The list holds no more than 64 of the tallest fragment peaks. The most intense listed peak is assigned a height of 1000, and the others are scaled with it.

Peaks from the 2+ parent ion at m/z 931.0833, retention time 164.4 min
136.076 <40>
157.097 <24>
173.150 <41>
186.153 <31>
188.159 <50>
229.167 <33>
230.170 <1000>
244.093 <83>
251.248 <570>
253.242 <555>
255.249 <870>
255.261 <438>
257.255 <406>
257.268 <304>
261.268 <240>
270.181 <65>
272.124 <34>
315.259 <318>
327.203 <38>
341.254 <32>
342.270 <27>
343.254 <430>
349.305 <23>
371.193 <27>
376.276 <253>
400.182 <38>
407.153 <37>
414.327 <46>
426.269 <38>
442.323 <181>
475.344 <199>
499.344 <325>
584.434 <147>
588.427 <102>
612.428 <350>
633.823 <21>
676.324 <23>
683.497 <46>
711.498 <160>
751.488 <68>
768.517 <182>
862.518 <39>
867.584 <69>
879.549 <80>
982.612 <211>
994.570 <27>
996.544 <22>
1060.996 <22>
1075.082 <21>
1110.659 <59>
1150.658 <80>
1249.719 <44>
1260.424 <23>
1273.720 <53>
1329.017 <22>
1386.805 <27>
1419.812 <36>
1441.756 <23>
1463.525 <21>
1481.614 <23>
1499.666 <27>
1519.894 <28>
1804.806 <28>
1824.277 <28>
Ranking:
- [+229.1629]-IVGLVGVDQYLVK[+229.1629], 0.99
PTMs: a TMT 6/10/11-plex tag on the N-terminus and a TMT 6/10/11-plex tag on K13; Calculated mass: 1860.1490 Da; Termini: one end was not made by the enzyme; Order not shown by the fragments: none
Peak annotations: 376.276 -> y1, 475.344 -> y2, 588.427 -> y3, 751.488 -> y4, 879.549 -> y5, 994.570 -> y6, 1150.658 -> y8, 343.254 -> b1, 442.323 -> b2, 499.344 -> b3, 612.428 -> b4, 711.498 -> b5, 768.517 -> b6, 867.584 -> b7, 982.612 -> b8, 1110.659 -> b9, 1273.720 -> b10, 1386.805 -> b11, 862.518 -> y5-NH3, 315.259 -> a1, 414.327 -> a2, 584.434 -> a4, 683.497 -> a5, 270.181 -> internal VGL, 272.124 -> internal GVD, 327.203 -> internal GLVG, 371.193 -> internal VGVD, 400.182 -> internal GVDQ, 407.153 -> internal DQY, 136.076 -> imm(Y), 230.170 -> whole tag

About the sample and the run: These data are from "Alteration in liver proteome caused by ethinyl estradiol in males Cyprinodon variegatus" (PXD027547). The sample was taken from Cyprinodon variegatus. Sample details: run type: fraction series; material: liver; sex: male; TMT mix: 5 ethinyl estradiol 100 ng/L pools and 5 solvent control (DMSO) pools; time: 7 days exposure. The proteins were cleaved with trypsin. The measurements were made on LTQ Orbitrap Elite.